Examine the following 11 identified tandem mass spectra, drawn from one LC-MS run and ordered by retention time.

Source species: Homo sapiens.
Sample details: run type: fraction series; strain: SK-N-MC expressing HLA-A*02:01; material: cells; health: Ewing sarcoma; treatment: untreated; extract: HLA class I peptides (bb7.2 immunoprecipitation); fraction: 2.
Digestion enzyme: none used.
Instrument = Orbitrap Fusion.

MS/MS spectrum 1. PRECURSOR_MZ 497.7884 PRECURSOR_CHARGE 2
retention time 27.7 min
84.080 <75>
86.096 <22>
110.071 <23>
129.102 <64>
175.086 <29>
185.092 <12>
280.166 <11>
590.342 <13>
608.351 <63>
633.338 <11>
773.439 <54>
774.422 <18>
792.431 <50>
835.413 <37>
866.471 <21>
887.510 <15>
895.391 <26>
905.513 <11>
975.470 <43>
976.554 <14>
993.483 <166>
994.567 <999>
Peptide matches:
  KLQTHPSLA 90%
Precursor mass error: +1.5 ppm
Share of listed intensity explained: 74%
Measured neutral mass: 993.562 Da
Peak annotations: y8 866.47, b5 608.35, b7 792.43, b8 905.51, b5-H2O 590.34, b7-H2O 774.42, b8-H2O 887.51, p 994.57, imm. K-NH3 84.08, imm. L/I 86.10, imm. H 110.07

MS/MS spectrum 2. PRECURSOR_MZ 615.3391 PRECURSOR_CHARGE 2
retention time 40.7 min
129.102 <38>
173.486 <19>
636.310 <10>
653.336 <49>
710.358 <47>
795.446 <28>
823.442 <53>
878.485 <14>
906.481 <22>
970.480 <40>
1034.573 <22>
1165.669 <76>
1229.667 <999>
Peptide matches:
  RQVGPDGLM[Oxidation]KL 90%
Precursor mass error: +3.1 ppm
Share of listed intensity explained: 90%
Measured neutral mass: 1228.664 Da
Peak annotations: b6 653.34, b7 710.36, b8 823.44, b9 970.48, b6-NH3 636.31, b9-CH4SO 906.48, b10-CH4SO 1034.57, a8 795.45, p 1229.67

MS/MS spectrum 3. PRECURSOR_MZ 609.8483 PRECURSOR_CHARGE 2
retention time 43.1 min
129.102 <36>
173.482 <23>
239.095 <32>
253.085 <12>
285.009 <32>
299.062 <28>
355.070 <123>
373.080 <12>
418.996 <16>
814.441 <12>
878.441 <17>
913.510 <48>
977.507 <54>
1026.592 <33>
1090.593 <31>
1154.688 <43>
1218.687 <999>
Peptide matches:
  KLVNERLISM[Oxidation] 90%
Precursor mass error: +1.5 ppm
Share of listed intensity explained: 78%
Measured neutral mass: 1217.682 Da
Peak annotations: y2 253.09, y7 878.44, y8 977.51, y9 1090.59, y7-CH4SO 814.44, y8-CH4SO 913.51, y9-CH4SO 1026.59, p 1218.69

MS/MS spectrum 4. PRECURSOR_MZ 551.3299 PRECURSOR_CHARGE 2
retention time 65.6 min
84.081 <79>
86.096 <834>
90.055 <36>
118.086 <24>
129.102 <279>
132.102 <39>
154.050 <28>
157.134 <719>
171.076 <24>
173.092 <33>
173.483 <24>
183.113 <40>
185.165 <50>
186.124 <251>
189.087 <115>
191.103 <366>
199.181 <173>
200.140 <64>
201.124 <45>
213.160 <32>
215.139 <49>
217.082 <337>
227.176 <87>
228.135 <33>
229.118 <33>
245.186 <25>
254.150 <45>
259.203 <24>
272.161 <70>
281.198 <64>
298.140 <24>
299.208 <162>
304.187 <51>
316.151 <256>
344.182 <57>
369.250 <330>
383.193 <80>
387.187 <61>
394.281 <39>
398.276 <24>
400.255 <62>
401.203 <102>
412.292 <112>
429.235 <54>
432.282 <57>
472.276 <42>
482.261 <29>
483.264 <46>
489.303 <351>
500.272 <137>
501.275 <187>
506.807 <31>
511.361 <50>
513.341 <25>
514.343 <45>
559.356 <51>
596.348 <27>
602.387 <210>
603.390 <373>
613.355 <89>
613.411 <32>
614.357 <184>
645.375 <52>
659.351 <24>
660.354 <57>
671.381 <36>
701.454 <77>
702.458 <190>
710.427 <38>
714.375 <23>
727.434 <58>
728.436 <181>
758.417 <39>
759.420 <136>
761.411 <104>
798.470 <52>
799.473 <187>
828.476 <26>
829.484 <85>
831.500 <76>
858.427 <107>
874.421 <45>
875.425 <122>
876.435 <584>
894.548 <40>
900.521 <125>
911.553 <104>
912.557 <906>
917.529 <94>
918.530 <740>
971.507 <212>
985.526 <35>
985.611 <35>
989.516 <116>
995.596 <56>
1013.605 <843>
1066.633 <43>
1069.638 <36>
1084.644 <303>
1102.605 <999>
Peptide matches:
  AISEVIGKITA 99%
Precursor mass error: +1.0 ppm
Share of listed intensity explained: 30%
Measured neutral mass: 1100.645 Da
Peak annotations: y1 90.06, y2 191.10, y3 304.19, y4 432.28, y5 489.30, y6 602.39, y7 701.45, y9 917.53, b3 272.16, b4 401.20, b5 500.27, b6 613.36, b8 798.47, b9 911.55, b10²⁺ 506.81, y2-H2O 173.09, y5-NH3 472.28, b3-H2O 254.15, b4-H2O 383.19, b5-H2O 482.26, a2 157.13, int. SEV-H2O 298.14, int. IGK 299.21, int. SEV 316.15, int. VIGK 398.28, int. GKIT 400.26, int. IGKI 412.29, int. ISEV 429.24, imm. K-NH3 84.08, imm. L/I 86.10

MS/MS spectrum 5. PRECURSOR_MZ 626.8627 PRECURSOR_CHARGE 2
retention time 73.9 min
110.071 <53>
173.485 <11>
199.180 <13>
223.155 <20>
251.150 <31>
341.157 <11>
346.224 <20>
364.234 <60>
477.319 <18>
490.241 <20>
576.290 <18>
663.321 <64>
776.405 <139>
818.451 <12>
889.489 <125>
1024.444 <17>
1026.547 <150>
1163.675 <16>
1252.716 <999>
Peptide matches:
  LLHLLSGWSRA 99%
Precursor mass error: +1.6 ppm
Share of listed intensity explained: 93%
Measured neutral mass: 1251.711 Da
Peak annotations: y5 576.29, y6 663.32, y7 776.41, y8 889.49, y9 1026.55, b3 364.23, b4 477.32, b10 1163.68, b3-H2O 346.22, a2 199.18, p 1252.72, imm. H 110.07

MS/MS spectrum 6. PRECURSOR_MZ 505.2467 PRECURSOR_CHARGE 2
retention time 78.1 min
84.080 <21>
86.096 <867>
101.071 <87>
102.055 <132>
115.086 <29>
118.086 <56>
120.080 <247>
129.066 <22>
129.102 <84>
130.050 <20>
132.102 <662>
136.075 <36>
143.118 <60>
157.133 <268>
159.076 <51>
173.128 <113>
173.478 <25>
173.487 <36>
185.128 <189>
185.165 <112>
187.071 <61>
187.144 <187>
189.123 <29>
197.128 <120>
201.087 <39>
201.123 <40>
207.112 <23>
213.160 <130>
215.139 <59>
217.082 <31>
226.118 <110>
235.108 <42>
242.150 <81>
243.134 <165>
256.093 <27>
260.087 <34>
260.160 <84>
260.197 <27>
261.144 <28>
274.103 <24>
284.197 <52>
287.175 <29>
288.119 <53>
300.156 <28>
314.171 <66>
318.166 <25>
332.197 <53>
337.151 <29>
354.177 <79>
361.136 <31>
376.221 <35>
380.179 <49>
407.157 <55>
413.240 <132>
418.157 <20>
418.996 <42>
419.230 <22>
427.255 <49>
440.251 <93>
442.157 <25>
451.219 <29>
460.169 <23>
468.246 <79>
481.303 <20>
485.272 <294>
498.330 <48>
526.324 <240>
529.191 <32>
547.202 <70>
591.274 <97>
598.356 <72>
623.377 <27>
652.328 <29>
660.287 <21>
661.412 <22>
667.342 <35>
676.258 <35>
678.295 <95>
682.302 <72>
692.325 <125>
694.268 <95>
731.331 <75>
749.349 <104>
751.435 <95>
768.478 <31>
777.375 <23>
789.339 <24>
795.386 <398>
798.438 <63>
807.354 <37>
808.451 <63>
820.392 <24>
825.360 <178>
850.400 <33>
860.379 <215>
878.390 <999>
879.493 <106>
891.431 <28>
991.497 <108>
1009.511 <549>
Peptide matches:
  ALFSGDTGEI 99%
Precursor mass error: +2.4 ppm
Share of listed intensity explained: 50%
Measured neutral mass: 1008.479 Da
Peak annotations: y1 132.10, y2 261.14, y3 318.17, y7 678.30, y8 825.36, b2 185.13, b3 332.20, b4 419.23, b6 591.27, b7 692.33, b8 749.35, b9 878.39, y2-H2O 243.13, y3-H2O 300.16, y7-H2O 660.29, y8-H2O 807.35, b8-H2O 731.33, b9-H2O 860.38, a2 157.13, a9 850.40, int. TG 159.08, int. GE 187.07, int. FS-CO 207.11, int. DT 217.08, int. FS 235.11, int. GDT-H2O 256.09, int. SGD 260.09, int. GDT 274.10, int. TGE 288.12, int. SGDT 361.14, int. FSGD 407.16, imm. L/I 86.10, imm. E 102.06, imm. F 120.08

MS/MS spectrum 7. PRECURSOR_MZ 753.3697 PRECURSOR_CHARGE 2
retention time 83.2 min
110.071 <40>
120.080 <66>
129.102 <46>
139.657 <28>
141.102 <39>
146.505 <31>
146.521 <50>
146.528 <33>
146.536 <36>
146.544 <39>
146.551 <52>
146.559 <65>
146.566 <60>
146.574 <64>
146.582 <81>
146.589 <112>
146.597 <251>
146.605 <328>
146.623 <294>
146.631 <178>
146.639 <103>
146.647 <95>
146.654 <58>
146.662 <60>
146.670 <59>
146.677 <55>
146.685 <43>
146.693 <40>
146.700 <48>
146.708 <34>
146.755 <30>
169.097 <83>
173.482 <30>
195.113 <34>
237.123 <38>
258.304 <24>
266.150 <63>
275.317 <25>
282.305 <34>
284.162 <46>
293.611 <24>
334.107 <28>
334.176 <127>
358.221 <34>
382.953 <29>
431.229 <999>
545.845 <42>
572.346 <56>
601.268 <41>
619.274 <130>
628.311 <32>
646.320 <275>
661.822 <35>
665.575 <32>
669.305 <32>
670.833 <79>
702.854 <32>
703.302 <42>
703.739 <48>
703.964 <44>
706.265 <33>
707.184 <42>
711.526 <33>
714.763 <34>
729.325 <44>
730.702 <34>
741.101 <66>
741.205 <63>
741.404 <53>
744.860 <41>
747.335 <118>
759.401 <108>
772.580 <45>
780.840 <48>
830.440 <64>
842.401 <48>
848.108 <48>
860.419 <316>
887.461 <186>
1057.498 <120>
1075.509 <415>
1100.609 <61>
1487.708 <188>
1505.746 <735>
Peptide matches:
  ATM[Oxidation]EGIGAIGGTPPAF 90%
Precursor mass error: +1.1 ppm
Share of listed intensity explained: 43%
Measured neutral mass: 1504.725 Da
Peak annotations: y2 237.12, y3 334.18, y4 431.23, y7 646.32, y8 759.40, y9 830.44, y10 887.46, b6 619.27, b8 747.34, b9 860.42, b12 1075.51, y7-H2O 628.31, b6-H2O 601.27, b8-H2O 729.33, b9-H2O 842.40, b12-H2O 1057.50, p-NH3²⁺ 744.86, int. PA-CO 141.10, int. PA 169.10, int. PP 195.11, int. PPA 266.15, int. M[Oxidation]EG 334.11, imm. F 120.08

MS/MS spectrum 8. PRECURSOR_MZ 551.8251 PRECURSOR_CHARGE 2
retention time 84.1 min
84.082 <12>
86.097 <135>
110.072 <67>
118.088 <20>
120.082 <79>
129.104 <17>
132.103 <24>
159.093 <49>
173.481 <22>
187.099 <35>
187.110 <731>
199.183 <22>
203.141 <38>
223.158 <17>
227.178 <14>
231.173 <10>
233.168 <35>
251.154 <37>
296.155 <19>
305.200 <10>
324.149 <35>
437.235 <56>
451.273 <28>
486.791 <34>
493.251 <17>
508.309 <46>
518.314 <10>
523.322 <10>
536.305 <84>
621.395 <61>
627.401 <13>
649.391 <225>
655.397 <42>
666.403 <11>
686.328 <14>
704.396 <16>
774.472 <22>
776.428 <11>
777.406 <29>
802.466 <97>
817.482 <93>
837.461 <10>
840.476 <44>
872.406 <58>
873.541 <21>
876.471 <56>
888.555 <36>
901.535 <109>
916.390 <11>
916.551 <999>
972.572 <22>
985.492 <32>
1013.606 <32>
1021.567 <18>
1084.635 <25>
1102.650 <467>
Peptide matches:
  VLWHLPAVPA 99%
Precursor mass error: +1.9 ppm
Share of listed intensity explained: 74%
Measured neutral mass: 1101.636 Da
Peak annotations: y2 187.11, b4 536.31, b5 649.39, b7 817.48, b8 916.55, b9 1013.61, a4 508.31, a5 621.40, a8 888.56, p 1102.65, int. HL-CO 223.16, int. HL 251.15, int. WH-CO 296.16, int. WH 324.15, int. LWH 437.24, imm. L/I 86.10, imm. H 110.07, imm. W 159.09
Probably co-isolated: RLLGNTFVAL [z=2] - y1 132.10, y2 203.14, b6 655.40, b7 802.47, b8 901.54, b9 972.57

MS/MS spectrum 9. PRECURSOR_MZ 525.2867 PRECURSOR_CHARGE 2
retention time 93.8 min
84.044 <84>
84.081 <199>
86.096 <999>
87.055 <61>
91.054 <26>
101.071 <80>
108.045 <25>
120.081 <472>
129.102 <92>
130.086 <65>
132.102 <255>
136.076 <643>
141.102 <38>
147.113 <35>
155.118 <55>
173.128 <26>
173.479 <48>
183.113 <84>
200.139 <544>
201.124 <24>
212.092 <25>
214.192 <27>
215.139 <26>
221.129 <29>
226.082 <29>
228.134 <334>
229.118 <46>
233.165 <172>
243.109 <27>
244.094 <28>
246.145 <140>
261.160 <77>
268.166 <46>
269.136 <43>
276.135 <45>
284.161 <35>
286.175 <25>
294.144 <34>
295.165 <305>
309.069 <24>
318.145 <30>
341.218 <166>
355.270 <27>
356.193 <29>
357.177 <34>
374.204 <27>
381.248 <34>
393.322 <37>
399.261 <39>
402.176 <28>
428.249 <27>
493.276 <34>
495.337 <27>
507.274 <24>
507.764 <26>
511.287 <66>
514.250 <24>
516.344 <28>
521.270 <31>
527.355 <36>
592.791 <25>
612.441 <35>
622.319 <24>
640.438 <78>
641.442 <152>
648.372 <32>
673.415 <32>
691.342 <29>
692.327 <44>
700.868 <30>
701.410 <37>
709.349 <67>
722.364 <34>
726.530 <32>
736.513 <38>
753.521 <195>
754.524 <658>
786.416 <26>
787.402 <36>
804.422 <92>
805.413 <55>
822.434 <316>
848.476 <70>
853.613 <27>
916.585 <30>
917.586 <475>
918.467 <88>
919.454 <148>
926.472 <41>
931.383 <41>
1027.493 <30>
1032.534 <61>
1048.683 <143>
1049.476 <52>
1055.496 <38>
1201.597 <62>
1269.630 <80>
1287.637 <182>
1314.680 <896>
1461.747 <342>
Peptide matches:
  NIISTFQNL 99%
Precursor mass error: +3.4 ppm
Share of listed intensity explained: 38%
Measured neutral mass: 1048.559 Da
Peak annotations: y1 132.10, y2 246.15, y3 374.20, y4 521.27, y5 622.32, y6 709.35, y7 822.43, b2 228.13, b3 341.22, b4 428.25, b7 804.42, b8 918.47, y2-NH3 229.12, y3-H2O 356.19, y3-NH3 357.18, y6-H2O 691.34, y6-NH3 692.33, y7-NH3 805.41, b5-H2O 511.29, b7-H2O 786.42, b7-NH3 787.40, a1 87.06, a2 200.14, imm. Q-NH3 84.04, imm. L/I 86.10, imm. Q 101.07, imm. F 120.08

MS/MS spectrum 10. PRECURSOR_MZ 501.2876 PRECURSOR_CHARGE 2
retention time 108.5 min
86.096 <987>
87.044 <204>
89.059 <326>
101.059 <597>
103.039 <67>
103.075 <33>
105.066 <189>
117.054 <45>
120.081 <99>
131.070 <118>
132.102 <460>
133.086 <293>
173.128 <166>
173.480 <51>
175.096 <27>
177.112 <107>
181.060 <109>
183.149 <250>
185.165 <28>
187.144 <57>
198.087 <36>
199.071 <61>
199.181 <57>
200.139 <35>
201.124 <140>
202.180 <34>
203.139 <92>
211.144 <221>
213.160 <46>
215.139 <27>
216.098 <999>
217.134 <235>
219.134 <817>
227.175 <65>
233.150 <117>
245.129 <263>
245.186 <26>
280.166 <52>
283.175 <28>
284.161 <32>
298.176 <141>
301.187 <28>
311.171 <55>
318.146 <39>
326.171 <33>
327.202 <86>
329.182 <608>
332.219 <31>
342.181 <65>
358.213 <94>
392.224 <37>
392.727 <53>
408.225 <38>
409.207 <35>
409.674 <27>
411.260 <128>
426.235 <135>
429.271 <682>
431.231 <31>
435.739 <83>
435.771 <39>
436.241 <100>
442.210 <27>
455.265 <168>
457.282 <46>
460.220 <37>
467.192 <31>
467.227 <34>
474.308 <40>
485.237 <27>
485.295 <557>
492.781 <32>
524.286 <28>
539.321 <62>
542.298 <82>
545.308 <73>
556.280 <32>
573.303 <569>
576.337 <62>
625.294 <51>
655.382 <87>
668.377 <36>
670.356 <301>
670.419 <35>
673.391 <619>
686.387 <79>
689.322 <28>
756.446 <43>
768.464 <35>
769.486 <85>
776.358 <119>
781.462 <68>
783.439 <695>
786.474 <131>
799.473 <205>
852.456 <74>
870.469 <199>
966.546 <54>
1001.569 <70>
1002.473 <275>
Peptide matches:
  SQIPFPLSL 99%
Precursor mass error: +1.3 ppm
Share of listed intensity explained: 64%
Measured neutral mass: 1000.561 Da
Peak annotations: y1 132.10, y2 219.13, y3 332.22, y4 429.27, y5 576.34, y6 673.39, y7 786.47, b2 216.10, b3 329.18, b4 426.24, b5 573.30, b6 670.36, b7 783.44, b8 870.47, y2-H2O 201.12, y4-H2O 411.26, y6-H2O 655.38, y7-H2O 768.46, b2-H2O 198.09, b2-NH3 199.07, b3-H2O 311.17, b4-H2O 408.23, b4-NH3 409.21, b5-NH3 556.28, b8-H2O 852.46, a3 301.19, a5 545.31, p 1001.57, int. IP-CO 183.15, int. IP 211.14, int. PF-CO 217.13, int. PF 245.13, int. PLS-H2O 280.17, int. PLS 298.18, int. PFP 342.18, int. IPF 358.21, int. IPFP 455.27, int. PFPLS 542.30, imm. L/I 86.10, imm. F 120.08

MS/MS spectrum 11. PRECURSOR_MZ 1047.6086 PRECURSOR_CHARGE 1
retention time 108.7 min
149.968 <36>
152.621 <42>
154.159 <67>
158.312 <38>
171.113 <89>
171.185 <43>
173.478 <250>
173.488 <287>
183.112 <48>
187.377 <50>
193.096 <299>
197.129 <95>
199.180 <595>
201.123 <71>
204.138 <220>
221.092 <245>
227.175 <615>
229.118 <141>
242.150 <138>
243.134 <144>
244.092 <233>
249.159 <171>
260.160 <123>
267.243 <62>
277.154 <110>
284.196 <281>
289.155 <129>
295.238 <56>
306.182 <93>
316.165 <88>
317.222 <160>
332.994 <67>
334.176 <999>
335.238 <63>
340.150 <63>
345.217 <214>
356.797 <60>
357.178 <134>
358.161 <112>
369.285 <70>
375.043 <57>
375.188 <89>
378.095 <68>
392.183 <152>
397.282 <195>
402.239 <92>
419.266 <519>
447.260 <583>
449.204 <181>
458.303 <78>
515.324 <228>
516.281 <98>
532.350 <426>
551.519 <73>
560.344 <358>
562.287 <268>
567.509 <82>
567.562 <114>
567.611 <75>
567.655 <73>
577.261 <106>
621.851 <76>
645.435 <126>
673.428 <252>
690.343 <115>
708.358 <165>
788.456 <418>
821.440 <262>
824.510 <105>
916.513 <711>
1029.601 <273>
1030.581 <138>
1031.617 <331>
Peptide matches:
  ILLGYLDQL 99%
Precursor mass error: +0.1 ppm
Share of listed intensity explained: 54%
Measured neutral mass: 1046.601 Da
Peak annotations: y2 260.16, y3 375.19, y6 708.36, y7 821.44, b2 227.18, b4 397.28, b5 560.34, b6 673.43, b7 788.46, b8 916.51, y2-H2O 242.15, y3-H2O 357.18, y6-H2O 690.34, a2 199.18, a4 369.29, a5 532.35, a6 645.44, p-H2O 1029.60, p-NH3 1030.58, int. LLG 284.20, int. LGY 334.18, int. YLD 392.18, int. LLGY 447.26, int. GYLD 449.20